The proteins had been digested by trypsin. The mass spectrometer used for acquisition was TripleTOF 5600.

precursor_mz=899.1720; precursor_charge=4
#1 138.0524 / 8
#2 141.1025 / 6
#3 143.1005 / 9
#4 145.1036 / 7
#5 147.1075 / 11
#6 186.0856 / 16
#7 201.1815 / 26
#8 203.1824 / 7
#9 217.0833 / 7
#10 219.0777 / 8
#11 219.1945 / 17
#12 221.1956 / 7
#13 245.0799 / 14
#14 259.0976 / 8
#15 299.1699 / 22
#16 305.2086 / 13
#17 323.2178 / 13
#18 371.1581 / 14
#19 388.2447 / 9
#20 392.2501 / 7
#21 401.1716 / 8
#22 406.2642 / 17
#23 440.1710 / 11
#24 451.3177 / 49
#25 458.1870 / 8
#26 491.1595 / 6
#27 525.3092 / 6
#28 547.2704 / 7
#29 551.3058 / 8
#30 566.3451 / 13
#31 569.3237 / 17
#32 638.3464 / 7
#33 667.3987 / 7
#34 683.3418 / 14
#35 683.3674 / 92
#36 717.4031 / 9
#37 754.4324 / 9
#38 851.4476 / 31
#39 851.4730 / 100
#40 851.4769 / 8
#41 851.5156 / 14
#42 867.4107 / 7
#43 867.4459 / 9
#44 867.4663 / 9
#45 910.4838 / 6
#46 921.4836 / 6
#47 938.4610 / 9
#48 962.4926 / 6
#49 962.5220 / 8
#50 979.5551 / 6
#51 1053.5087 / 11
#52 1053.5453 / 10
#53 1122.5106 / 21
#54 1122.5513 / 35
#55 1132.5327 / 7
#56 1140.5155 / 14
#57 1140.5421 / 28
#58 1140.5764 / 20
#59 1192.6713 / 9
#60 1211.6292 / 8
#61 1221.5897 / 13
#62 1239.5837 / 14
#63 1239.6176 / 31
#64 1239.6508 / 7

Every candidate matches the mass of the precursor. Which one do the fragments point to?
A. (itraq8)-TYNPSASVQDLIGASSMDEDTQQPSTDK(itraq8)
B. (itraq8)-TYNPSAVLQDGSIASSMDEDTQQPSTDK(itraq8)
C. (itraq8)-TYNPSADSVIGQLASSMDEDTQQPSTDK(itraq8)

C fits best. Matching the b and y ions to the spectrum gives 11 for A, 11 for B and 14 for C.

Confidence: 0.99
Peak labels: IGQ internal = 299.1699 | intact tag = 305.2086 | PSAD internal = 371.1581 | PSTD internal = 401.1716 | b1 = 406.2642 | y1 = 451.3177 | PSADS internal = 458.1870 | b2-H2O = 551.3058 | y2 = 566.3451 | b2 = 569.3237 | y3 = 667.3987 | b3 = 683.3674 | y4 = 754.4324 | y5 = 851.4769 | b5 = 867.4459 | a6 = 910.4838 | b6-NH3 = 921.4836 | b6 = 938.4610 | y6-NH3 = 962.5220 | y6 = 979.5551 | b7 = 1053.5087 | b8-H2O = 1122.5513 | b8 = 1140.5421 | a9 = 1211.6292 | b9-H2O = 1221.5897 | b9 = 1239.6176